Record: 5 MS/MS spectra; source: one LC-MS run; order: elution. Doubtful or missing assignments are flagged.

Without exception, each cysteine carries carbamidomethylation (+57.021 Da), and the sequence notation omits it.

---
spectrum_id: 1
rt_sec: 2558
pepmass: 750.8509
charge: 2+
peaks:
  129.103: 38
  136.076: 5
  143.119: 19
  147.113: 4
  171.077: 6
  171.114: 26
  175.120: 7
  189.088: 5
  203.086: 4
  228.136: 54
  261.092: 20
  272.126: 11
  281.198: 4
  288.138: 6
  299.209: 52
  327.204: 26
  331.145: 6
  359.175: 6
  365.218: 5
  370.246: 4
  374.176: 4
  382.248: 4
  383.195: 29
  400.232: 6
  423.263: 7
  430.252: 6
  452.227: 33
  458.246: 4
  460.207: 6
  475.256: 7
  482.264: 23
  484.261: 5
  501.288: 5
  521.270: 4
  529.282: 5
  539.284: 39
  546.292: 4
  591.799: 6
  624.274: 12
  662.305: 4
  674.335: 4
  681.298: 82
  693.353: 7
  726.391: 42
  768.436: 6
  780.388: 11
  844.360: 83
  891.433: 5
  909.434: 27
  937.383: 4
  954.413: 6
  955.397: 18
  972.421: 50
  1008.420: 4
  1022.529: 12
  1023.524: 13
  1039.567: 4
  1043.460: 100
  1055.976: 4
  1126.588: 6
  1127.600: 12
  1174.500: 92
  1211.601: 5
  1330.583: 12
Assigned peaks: 1043.460 y9, 1174.500 y10, 844.360 y7, 681.298 y6, 228.136 b3, 299.209 a4, 972.421 y8, 452.227 y3, 327.204 b4, 171.114 b2, 143.119 a2, 955.397 y8-NH3, 1330.583 y12, 624.274 y5, 175.120 y1, 359.175 int(GVMA), 430.252 a5, 331.145 int(MAQ), 288.138 int(GVM), 954.413 y8-H2O, 501.288 a6, 529.282 b6, 136.076 immonium Y, 203.086 int(MA), 458.246 b5
Ranking:
1) GLGVMAQYGGDNYR: high

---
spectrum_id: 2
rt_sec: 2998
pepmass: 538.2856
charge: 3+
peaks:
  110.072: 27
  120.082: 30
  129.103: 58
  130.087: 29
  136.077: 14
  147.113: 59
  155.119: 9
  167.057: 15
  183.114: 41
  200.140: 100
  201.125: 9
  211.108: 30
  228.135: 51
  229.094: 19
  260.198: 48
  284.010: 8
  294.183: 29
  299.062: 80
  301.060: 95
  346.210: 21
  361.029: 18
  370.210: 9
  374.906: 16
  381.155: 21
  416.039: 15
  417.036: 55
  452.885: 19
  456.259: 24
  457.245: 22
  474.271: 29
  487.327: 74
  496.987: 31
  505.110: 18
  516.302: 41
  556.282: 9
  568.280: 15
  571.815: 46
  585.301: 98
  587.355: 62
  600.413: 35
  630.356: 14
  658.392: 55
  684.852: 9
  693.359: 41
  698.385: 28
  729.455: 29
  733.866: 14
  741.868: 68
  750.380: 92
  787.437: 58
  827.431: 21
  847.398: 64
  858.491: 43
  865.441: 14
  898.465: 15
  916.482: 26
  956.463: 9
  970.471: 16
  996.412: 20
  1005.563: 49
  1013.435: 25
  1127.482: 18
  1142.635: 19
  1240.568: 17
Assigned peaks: 200.140 a2, 750.380 y13 2+, 487.327 y5, 741.868 y13-NH3 2+, 147.113 y1, 129.103 y1-H2O, 228.135 b2, 1005.563 y9, 260.198 y2, 571.815 y10 2+, 858.491 y8, 693.359 y12 2+, 600.413 y6, 120.082 immonium F, 211.108 b2-NH3, 130.087 y1-NH3, 729.455 y7, 110.072 immonium H, 1013.435 b8, 381.155 int(NEH), 996.412 b8-NH3, 1142.635 y10, 229.094 int(NN), 1240.568 b11, 733.866 b13 2+, 684.852 y12-NH3 2+
Ranking:
1) LNNEHFEELGGILK: high

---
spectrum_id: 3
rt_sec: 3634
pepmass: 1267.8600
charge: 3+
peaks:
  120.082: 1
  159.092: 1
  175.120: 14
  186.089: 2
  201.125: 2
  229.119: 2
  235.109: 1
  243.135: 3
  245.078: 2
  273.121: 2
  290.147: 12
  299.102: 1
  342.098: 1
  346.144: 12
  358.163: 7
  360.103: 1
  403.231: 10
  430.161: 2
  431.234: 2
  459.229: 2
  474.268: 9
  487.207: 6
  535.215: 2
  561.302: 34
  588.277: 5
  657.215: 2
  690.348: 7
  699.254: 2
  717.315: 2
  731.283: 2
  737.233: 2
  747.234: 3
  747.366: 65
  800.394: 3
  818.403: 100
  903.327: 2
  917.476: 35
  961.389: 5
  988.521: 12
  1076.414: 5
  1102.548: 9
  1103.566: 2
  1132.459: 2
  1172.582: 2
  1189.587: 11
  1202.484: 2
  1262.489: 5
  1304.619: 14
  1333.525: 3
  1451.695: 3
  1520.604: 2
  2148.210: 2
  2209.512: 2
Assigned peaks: 818.403 y8, 747.366 y7, 917.476 y9, 561.302 y5, 175.120 y1, 1304.619 y13, 290.147 y2, 346.144 b3, 988.521 y10, 1189.587 y12, 403.231 y3, 1102.548 y11, 474.268 y4, 690.348 y6, 358.163 int(DLE), 487.207 int(DLEE), 1076.414 b9, 1262.489 b10, 588.277 b5, 961.389 b8, 800.394 y8-H2O, 1451.695 y14, 1333.525 b11, 243.135 int(LE), 717.315 b6, 430.161 int(NADE), 459.229 b4, 431.234 a4, 273.121 y2-NH3, 229.119 int(DL), 201.125 int(DL-CO), 245.078 int(ED), 186.089 int(AN), 159.092 immonium W, 360.103 int(DED), 120.082 immonium F
Ranking:
1) MVDLEEDEDWANADELEDDDFDSNAVAGESALDR picked at isotope +1: medium
2) MVDLEEDEDWAN(+0.98)ADELEDDDFDSNAVAGESALDR: very low
Deamidation and a 13C precursor both add about 1 Da.

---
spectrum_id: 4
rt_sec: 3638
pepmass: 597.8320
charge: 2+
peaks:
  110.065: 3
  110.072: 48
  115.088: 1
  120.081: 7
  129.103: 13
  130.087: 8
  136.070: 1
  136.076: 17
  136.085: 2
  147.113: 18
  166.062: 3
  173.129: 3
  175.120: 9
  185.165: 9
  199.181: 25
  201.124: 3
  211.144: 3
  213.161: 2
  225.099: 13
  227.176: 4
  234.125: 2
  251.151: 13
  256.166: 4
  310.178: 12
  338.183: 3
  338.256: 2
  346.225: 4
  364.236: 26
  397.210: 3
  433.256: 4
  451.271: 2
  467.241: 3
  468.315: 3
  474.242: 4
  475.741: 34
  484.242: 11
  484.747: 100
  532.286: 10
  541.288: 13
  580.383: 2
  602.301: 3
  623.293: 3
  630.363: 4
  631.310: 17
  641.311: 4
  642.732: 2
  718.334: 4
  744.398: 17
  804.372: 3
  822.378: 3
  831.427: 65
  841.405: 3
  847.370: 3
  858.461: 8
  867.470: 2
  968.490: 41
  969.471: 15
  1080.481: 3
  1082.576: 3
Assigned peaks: 484.747 y8 2+, 831.427 y7, 110.072 immonium H, 968.490 y8, 475.741 y8-H2O 2+, 364.236 b3, 199.181 a2, 147.113 y1, 744.398 y6, 136.076 immonium Y, 631.310 y5, 129.103 y1-H2O, 541.288 y9 2+, 225.099 int(HS), 251.151 int(LH), 310.178 y2, 484.242 y4, 532.286 y9-H2O 2+, 130.087 y1-NH3, 120.081 immonium F, 227.176 b2, 346.225 b3-H2O, 433.256 b4-H2O, 173.129 int(SI-CO), 201.124 int(SI), 338.183 int(LHS), 397.210 y3, 867.470 b8-H2O, 451.271 b4
Ranking:
1) ILHSIFSSYK: high

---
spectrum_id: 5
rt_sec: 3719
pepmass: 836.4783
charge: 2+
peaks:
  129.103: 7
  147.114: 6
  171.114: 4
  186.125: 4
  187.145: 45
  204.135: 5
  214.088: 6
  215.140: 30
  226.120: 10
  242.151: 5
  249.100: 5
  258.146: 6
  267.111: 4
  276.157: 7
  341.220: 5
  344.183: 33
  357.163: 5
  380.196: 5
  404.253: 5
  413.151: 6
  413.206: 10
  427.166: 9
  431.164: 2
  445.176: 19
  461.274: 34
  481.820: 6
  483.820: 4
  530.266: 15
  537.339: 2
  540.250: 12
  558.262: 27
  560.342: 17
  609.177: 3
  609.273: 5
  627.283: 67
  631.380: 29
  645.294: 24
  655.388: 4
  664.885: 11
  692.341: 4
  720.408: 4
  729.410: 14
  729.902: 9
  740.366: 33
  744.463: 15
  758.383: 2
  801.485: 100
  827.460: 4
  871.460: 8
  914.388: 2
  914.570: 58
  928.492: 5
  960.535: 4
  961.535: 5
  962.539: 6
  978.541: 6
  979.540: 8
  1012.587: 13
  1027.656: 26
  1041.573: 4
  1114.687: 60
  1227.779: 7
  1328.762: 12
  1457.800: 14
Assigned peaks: 801.485 y8, 627.283 b5-H2O, 1114.687 y11, 914.570 y9, 461.274 y4, 740.366 b6-H2O, 631.380 y6, 558.262 b4, 1027.656 y10, 645.294 b5, 445.176 b3, 560.342 y5, 530.266 a4, 744.463 y7, 540.250 b4-H2O, 427.166 b3-H2O, 871.460 b7, 276.157 y2, 129.103 y1-H2O, 1227.779 y12, 147.114 y1, 258.146 y2-H2O, 928.492 b8, 242.151 int(GLA), 404.253 y3, 341.220 int(GLAV), 827.460 precursor-H2O 2+, 171.114 int(IG), 186.125 int(GK), 1041.573 b9, 758.383 b6
Ranking:
1) (+42.01)-IECISLIGLAVGKEK: high

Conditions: Species of origin: Homo sapiens. Fragmentation mode: HCD.